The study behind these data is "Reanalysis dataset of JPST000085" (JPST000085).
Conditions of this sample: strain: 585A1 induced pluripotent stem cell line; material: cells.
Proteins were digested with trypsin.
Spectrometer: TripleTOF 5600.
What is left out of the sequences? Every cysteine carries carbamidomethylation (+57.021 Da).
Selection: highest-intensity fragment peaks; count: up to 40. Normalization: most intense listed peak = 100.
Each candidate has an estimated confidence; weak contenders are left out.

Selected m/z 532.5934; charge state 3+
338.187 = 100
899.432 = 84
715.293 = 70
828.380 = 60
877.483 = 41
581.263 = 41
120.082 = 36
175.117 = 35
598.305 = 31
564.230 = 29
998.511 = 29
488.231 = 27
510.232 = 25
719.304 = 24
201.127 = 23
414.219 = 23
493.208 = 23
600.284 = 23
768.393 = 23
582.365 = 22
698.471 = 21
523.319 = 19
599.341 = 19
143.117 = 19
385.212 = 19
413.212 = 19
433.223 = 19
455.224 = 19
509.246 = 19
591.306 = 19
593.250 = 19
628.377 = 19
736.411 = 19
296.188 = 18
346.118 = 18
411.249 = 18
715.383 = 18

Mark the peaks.
120.082 (imm. F), 175.117 (y1), 338.187 (y2), 413.212 (b4), 509.246 (b5-H2O), 510.232 (b5-NH3), 581.263 (b6-NH3), 598.305 (b6), 600.284 (y4), 715.293 (y5), 768.393 (b8), 828.380 (y6), 899.432 (y7), 998.511 (y8)

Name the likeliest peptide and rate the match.
- QGLNNAVALDFDYR 99%